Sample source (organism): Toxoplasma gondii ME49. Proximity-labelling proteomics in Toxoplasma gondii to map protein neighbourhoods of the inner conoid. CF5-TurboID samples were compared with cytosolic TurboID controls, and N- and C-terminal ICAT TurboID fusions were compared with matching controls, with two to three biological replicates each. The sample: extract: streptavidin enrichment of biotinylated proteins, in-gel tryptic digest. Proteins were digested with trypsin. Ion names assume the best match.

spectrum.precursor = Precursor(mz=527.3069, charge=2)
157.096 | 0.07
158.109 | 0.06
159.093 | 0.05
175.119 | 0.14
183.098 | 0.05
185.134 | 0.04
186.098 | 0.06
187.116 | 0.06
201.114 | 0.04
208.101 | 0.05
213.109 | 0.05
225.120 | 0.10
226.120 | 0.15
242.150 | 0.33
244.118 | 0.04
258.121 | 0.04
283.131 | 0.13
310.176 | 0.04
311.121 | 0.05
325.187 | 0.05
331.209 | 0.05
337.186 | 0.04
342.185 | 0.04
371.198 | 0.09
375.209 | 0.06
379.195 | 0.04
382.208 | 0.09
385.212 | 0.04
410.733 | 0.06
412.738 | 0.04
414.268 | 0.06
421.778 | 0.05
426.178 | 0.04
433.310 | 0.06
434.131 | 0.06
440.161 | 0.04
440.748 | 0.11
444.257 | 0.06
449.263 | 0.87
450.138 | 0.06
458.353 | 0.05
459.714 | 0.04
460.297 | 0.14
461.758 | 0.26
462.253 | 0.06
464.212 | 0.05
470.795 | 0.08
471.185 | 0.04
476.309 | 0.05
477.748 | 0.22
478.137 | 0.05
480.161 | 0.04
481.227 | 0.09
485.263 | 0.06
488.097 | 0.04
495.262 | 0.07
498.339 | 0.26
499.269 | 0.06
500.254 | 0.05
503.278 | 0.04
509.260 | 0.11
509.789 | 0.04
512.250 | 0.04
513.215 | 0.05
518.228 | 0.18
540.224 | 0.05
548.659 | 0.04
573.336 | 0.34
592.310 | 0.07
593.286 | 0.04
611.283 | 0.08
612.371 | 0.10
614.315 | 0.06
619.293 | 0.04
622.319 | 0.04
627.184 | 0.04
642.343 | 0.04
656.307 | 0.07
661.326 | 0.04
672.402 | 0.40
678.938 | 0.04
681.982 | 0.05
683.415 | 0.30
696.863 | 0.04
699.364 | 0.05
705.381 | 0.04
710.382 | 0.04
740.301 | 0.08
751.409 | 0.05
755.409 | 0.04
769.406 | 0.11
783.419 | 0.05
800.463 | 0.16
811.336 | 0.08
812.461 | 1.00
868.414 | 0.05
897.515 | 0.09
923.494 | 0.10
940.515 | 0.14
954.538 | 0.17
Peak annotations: {"175.119": "y1", "498.339": "y4", "612.371": "y5", "683.415": "y6", "812.461": "y7", "940.515": "y8", "242.150": "b2", "371.198": "b3", "923.494": "y8-NH3", "461.758": "y8-H2O^2", "462.253": "y8-NH3^2", "225.120": "b2-NH3", "325.187": "internal NPL"}
Proposed peptides:
1) IQEANPLLR, 0.95
Modified residues: none
Mass error: +1.3 ppm
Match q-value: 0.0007
Observed mass: 1052.599 Da
Stretches of unproven order: P6-L8
Likely interfering peptide: VGPQVIEGVR/2 at m/z 527.31, with b2 157.096, y3 331.209, b4 382.208, y5 573.336, y6 672.402, y7 800.463, y8 897.515, y9 954.538